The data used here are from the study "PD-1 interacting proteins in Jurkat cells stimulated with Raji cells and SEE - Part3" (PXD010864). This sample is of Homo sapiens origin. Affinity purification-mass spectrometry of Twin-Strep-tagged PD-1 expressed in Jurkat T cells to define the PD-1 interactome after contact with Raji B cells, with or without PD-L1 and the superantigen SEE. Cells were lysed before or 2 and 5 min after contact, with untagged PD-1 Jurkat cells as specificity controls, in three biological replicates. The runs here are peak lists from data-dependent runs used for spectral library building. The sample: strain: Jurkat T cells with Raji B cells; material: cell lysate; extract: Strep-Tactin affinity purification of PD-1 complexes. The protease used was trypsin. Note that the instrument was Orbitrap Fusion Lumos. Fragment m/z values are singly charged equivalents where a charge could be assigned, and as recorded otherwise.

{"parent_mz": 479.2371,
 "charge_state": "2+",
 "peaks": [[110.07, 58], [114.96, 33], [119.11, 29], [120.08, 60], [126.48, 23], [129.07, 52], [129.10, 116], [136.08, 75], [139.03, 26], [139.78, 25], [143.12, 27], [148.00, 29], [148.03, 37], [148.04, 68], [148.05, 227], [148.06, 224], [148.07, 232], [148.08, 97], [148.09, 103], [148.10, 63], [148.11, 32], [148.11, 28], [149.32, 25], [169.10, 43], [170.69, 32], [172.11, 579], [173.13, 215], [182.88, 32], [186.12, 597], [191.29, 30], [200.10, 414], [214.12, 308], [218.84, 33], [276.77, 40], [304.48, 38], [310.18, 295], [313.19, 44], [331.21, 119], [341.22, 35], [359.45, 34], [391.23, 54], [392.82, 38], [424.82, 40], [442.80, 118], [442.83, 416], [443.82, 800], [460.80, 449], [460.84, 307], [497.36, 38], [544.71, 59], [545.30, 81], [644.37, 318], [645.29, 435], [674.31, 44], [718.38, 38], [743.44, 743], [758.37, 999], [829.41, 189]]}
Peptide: (cam)-AALGYDYK
Conf.: highly likely
Calculated mass: 956.4603 Da
Error: -0.7 ppm
Backbone bonds with an ion: 4 of 7
Taxon: Homo sapiens
Observed mass: 956.460 Da
Order not shown by the fragments: G4-D6, Y7-K8
Fragment annotation:
* 129.07 = b1
* 129.10 = y1-H2O
* 136.08 = imm(Y)
* 172.11 = a2
* 200.10 = b2
* 310.18 = y2
* 313.19 = b3
* 645.29 = y5
* 758.37 = y6
* 829.41 = y7